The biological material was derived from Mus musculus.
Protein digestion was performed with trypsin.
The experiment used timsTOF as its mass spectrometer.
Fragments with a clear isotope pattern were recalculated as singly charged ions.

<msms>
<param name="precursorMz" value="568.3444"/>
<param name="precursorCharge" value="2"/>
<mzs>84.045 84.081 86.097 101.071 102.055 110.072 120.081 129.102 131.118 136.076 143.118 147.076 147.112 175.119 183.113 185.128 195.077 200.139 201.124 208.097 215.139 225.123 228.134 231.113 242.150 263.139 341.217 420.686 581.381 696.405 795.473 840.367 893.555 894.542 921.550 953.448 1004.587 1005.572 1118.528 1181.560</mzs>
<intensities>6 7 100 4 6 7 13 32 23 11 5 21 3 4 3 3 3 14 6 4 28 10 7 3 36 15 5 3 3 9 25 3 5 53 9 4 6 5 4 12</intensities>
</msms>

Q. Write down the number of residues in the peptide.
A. A total of 10 residues.

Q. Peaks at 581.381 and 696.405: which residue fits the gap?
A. Gap: 115.024 | Match: aspartate (D) | Residue mass: 115.027

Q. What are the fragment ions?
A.
- y2 +PV, 215.139
- y5 +RPL, 581.381
- y6 +D, 696.405
- y7 +V, 795.473
- y8 +V, 894.542
- b2 +LQ, 242.150
- b3 +V, 341.217
- b8, 921.550
- y9-H2O, 1004.587
- y9-NH3, 1005.572
- b2-NH3, 225.123
- a8, 893.555
- int QV-CO, 200.139
- int QV, 228.134
- immonium Q-NH3, 84.045
- immonium L/I, 86.097
- immonium Q, 101.071

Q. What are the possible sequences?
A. LQVVDRPLPV
How sure: 99%

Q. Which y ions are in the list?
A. y2, y5, y6, y7 and y8.

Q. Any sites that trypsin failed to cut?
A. No missed cleavages.